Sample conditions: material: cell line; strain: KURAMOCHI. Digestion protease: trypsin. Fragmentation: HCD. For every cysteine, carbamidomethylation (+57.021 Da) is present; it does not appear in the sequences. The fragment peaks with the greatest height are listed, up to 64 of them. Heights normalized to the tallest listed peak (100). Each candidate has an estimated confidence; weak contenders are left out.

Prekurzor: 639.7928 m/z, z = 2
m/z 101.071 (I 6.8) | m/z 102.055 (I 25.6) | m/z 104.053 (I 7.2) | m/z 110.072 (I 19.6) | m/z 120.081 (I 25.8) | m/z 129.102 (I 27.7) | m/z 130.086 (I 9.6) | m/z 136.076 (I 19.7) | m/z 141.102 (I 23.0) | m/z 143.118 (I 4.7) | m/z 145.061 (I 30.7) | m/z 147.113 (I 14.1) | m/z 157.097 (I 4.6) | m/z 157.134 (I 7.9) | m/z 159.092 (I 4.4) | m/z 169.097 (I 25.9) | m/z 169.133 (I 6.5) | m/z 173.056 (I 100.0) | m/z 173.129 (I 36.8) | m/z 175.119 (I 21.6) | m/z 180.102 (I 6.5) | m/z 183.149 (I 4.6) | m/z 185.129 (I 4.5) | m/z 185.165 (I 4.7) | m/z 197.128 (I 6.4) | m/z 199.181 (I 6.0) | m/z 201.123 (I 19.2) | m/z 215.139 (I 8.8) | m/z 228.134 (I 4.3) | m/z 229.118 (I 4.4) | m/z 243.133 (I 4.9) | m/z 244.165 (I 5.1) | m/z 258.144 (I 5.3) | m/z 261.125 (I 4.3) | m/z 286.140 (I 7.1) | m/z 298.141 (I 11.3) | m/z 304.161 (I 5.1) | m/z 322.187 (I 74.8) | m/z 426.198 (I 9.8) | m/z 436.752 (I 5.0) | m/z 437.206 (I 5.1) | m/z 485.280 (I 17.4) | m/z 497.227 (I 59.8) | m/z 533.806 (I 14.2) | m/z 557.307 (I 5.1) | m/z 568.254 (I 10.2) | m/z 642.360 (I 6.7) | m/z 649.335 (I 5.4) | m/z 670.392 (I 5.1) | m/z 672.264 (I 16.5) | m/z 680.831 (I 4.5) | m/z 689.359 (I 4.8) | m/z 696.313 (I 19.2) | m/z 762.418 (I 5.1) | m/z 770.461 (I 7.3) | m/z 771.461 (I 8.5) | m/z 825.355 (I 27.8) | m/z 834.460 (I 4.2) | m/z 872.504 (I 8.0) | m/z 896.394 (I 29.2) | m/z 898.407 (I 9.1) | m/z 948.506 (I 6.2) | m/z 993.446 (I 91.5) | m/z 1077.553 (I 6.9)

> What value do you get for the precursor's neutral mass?
Subtract 1.00728 from the m/z and multiply the result by 2: 1277.571 Da.

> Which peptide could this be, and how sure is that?
[Carbamyl]-EIPAEQMDFR
Confidence: very high

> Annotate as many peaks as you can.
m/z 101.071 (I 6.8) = Q immonium | m/z 102.055 (I 25.6) = E immonium | m/z 104.053 (I 7.2) = M immonium | m/z 110.072 (I 19.6) = unassigned | m/z 120.081 (I 25.8) = F immonium | m/z 129.102 (I 27.7) = unassigned | m/z 130.086 (I 9.6) = unassigned | m/z 136.076 (I 19.7) = unassigned | m/z 141.102 (I 23.0) = int. PA-28 | m/z 143.118 (I 4.7) = unassigned | m/z 145.061 (I 30.7) = a1 | m/z 147.113 (I 14.1) = unassigned | m/z 157.097 (I 4.6) = unassigned | m/z 157.134 (I 7.9) = unassigned | m/z 159.092 (I 4.4) = unassigned | m/z 169.097 (I 25.9) = int. PA | m/z 169.133 (I 6.5) = unassigned | m/z 173.056 (I 100.0) = b1 | m/z 173.129 (I 36.8) = unassigned | m/z 175.119 (I 21.6) = y1 | m/z 180.102 (I 6.5) = unassigned | m/z 183.149 (I 4.6) = unassigned | m/z 185.129 (I 4.5) = unassigned | m/z 185.165 (I 4.7) = unassigned | m/z 197.128 (I 6.4) = unassigned | m/z 199.181 (I 6.0) = unassigned | m/z 201.123 (I 19.2) = unassigned | m/z 215.139 (I 8.8) = unassigned | m/z 228.134 (I 4.3) = unassigned | m/z 229.118 (I 4.4) = unassigned | m/z 243.133 (I 4.9) = unassigned | m/z 244.165 (I 5.1) = unassigned | m/z 258.144 (I 5.3) = a2 | m/z 261.125 (I 4.3) = unassigned | m/z 286.140 (I 7.1) = b2 | m/z 298.141 (I 11.3) = int. PAE | m/z 304.161 (I 5.1) = unassigned | m/z 322.187 (I 74.8) = y2 | m/z 426.198 (I 9.8) = int. PAEQ | m/z 436.752 (I 5.0) = unassigned | m/z 437.206 (I 5.1) = unassigned | m/z 485.280 (I 17.4) = unassigned | m/z 497.227 (I 59.8) = y8^2 | m/z 533.806 (I 14.2) = unassigned | m/z 557.307 (I 5.1) = unassigned | m/z 568.254 (I 10.2) = y4 | m/z 642.360 (I 6.7) = unassigned | m/z 649.335 (I 5.4) = unassigned | m/z 670.392 (I 5.1) = unassigned | m/z 672.264 (I 16.5) = int. PAEQMD | m/z 680.831 (I 4.5) = unassigned | m/z 689.359 (I 4.8) = unassigned | m/z 696.313 (I 19.2) = y5 | m/z 762.418 (I 5.1) = unassigned | m/z 770.461 (I 7.3) = unassigned | m/z 771.461 (I 8.5) = unassigned | m/z 825.355 (I 27.8) = y6 | m/z 834.460 (I 4.2) = unassigned | m/z 872.504 (I 8.0) = unassigned | m/z 896.394 (I 29.2) = y7 | m/z 898.407 (I 9.1) = unassigned | m/z 948.506 (I 6.2) = unassigned | m/z 993.446 (I 91.5) = y8 | m/z 1077.553 (I 6.9) = unassigned

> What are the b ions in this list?
b1 and b2.

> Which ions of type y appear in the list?
y1, y2, y4, y5, y6, y7 and y8.

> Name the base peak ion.
m/z 173.056 is labelled b1, which refers to the first residue (E), charge 1+.

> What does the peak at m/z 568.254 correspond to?
The peak at m/z 568.254 comes from y4, that is, the last 4 residues (MDFR), charge 1+.